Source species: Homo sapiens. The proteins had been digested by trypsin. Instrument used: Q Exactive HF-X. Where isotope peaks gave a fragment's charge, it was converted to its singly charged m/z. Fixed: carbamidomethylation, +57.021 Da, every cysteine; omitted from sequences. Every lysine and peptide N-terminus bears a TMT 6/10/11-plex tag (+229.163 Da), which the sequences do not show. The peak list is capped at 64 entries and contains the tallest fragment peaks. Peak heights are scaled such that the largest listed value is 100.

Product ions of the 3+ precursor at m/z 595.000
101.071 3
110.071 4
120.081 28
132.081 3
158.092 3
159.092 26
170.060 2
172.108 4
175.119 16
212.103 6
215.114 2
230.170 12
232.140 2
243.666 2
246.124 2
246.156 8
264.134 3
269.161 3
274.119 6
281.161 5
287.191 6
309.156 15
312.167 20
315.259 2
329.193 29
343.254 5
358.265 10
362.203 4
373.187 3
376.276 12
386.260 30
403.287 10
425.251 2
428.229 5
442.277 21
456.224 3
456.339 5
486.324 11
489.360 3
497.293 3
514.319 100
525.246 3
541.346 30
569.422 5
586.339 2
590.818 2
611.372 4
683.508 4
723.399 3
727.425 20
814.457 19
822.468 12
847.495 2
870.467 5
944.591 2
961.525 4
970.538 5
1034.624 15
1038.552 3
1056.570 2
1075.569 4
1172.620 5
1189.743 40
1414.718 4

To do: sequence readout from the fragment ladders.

Taking the precursor at m/z 595.000 with its charge of 3+, we get a neutral mass of 1781.978 Da.

Starting from water plus a proton (19.018), the y series reads from the C-terminus:
y1 175.119: +156.101 = R
y2 232.140: +57.021 = G
y3 329.193: +97.053 = P
y4 442.277: +113.084 = L/I
y5 541.346: +99.069 = V
y6 727.425: +186.079 = W
y7 814.457: +87.032 = S
y8 961.525: +147.068 = F
y9 1075.569: +114.044 = N
y10 1172.620: +97.051 = P
Step from the final y ion to the whole peptide (MH+): 610.37 = an unassigned stretch

b fragments, read from the N-terminus, starting with one proton (1.007):
b1 287.191: +286.184 = G with the terminal +229.16
b2 386.260: +99.069 = V
b3 514.319: +128.059 = Q
b4 611.372: +97.053 = P
b6 822.468: +211.096 = maybe N + P; order not shown
b8 1056.570: +234.102 = maybe A + Y, or F + S, or H + P; order not shown

The matching sequence is GVQPPNFSWVLPGR, which has a calculated mass of 1781.978 Da. Caveat: nothing in these steps tells L from I.

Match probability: 99%
Ion assignments: 175.12 [y1] | 232.14 [y2] | 329.19 [y3] | 442.28 [y4] | 541.35 [y5] | 727.43 [y6] | 814.46 [y7] | 961.53 [y8] | 1075.57 [y9] | 1172.62 [y10] | 287.19 [b1] | 386.26 [b2] | 514.32 [b3] | 611.37 [b4] | 822.47 [b6] | 1056.57 [b8] | 158.09 [y1-NH3] | 215.11 [y2-NH3] | 312.17 [y3-NH3] | 425.25 [y4-NH3] | 497.29 [b3-NH3] | 1038.55 [b8-H2O] | 358.27 [a2] | 486.32 [a3] | 212.10 [internal PN] | 246.12 [internal SW-CO] | 274.12 [internal SW] | 309.16 [internal PPN] | 373.19 [internal SWV] | 456.22 [internal PPNF] | 101.07 [imm Q] | 120.08 [imm F] | 159.09 [imm W] | 230.17 [cleaved tag]